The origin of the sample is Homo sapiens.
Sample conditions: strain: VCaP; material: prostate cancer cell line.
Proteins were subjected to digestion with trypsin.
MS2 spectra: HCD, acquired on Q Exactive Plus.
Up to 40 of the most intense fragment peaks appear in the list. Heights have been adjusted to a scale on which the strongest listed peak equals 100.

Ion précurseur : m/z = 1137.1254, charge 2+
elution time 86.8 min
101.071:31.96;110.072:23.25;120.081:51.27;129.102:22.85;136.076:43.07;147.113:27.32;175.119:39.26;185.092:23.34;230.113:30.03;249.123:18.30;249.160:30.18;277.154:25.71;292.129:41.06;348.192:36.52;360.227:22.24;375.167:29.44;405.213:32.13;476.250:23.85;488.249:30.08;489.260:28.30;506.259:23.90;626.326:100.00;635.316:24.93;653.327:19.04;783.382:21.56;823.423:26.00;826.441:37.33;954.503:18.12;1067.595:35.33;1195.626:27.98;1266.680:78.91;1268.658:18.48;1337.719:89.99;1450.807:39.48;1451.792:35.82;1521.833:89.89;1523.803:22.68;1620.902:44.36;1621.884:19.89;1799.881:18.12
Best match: IYQTFVALAAQLQSIHENVK - 0.99
PTMs: none | Elemental formula: C104H165N27O30 | Monoisotopic mass: 2272.2216 Da | Share of listed intensity explained: 84% | Backbone bonds with an ion: 16 of 19 | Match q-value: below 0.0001 | Taxon: Homo sapiens | Observed mass: 2272.236 Da
Fragment annotation: 147.113 y1+, 360.227 y3+, 489.260 y4+, 626.326 y5+, 826.441 y7+, 954.503 y8+, 1067.595 y9+, 1195.626 y10+, 1266.680 y11+, 1337.719 y12+, 1450.807 y13+, 1521.833 y14+, 1620.902 y15+, 277.154 b2+, 405.213 b3+, 506.259 b4+, 653.327 b5+, 823.423 b7+, 129.102 y1-H2O+, 488.249 b4-H2O+, 635.316 b5-H2O+, 249.160 a2+, 230.113 int(QT), 249.123 int(TF), 292.129 int(YQ), 348.192 int(TFV), 476.250 int(QTFV), 101.071 immonium Q, 110.072 immonium H, 120.081 immonium F, 136.076 immonium Y